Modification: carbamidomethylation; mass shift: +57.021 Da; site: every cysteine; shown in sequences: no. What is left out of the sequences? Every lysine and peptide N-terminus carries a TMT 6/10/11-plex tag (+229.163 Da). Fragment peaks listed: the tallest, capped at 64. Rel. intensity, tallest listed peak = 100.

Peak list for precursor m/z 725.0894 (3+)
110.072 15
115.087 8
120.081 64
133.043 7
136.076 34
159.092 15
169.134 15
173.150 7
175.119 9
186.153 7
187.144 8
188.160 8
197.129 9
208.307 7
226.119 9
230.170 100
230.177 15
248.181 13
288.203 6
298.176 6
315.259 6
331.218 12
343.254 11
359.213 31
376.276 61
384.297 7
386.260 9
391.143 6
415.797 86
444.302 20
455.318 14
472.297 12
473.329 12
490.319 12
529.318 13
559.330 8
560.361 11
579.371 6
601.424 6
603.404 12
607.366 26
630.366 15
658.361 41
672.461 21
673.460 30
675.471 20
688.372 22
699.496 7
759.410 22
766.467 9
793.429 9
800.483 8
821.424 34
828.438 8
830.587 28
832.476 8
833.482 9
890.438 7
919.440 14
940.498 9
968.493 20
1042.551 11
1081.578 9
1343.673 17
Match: ELGEYFLFDPKK
How sure: 99%
Chemical formula: C96[13C]12H164N17[15N]3O26 | Precursor error: +1.1 ppm | Bonds covered: 9 of 11 | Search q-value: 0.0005 | Protein: Protein diaphanous homolog 1 (DIAPH1, O60610) | Position in protein: 1117-1128 | Precursor neutral mass: 2172.246 Da | Residues the ladder does not order: F8-D9, P10-K11
Annotation: Imm-F 120.081; Imm-Y 136.076; intact tag 230.170; a1 331.218; b1 359.213; y1 376.276; y3²⁺ 415.797; a2 444.302; PK internal 455.318; b2 472.297; b3 529.318; a4 630.366; b4 658.361; a5 793.429; b5 821.424; y3 830.587; a6 940.498; b6 968.493; b7 1081.578; b9 1343.673

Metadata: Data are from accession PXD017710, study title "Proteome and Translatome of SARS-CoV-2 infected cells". Species of origin: Homo sapiens. Conditions of this sample: run type: fraction series; material: cells; fraction: 6. Proteolytic enzyme: trypsin. Measured on Q Exactive HF (HCD).